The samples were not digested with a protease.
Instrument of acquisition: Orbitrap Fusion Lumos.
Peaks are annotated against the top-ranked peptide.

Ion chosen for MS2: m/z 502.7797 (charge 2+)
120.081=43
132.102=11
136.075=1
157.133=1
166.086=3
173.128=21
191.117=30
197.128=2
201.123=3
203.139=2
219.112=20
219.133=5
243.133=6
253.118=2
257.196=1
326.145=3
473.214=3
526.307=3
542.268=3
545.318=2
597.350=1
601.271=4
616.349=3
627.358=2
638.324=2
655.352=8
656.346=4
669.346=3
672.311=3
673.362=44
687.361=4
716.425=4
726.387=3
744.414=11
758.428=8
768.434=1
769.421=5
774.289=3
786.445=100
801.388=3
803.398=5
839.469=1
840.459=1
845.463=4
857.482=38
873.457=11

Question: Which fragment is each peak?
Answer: 786.445 is y_7 | 673.362 is y_6 | 120.081 is immonium F | 857.482 is y_8 | 191.117 is a_2 | 219.112 is b_2 | 873.457 is b_8 | 744.414 is b_7 | 132.102 is y_1 | 655.352 is y_6-H2O | 243.133 is y_2-H2O | 769.421 is y_7-NH3 | 845.463 is a_8 | 545.318 is b_5 | 768.434 is y_7-H2O | 839.469 is y_8-H2O | 840.459 is y_8-NH3

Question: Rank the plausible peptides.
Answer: FALGRAQEL (confidence 99%)

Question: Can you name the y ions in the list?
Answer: y1, y6, y7 and y8.

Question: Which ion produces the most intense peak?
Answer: The annotation at m/z 786.445 is y_7, which stands for the last 7 residues (LGRAQEL), charge 1+.

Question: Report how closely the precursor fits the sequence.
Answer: Since the calculated m/z is 502.7798, the error works out to -0.2 ppm.

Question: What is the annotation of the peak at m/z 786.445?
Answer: The peak at m/z 786.445 comes from y_7, that is, the last 7 residues (LGRAQEL), charge 1+.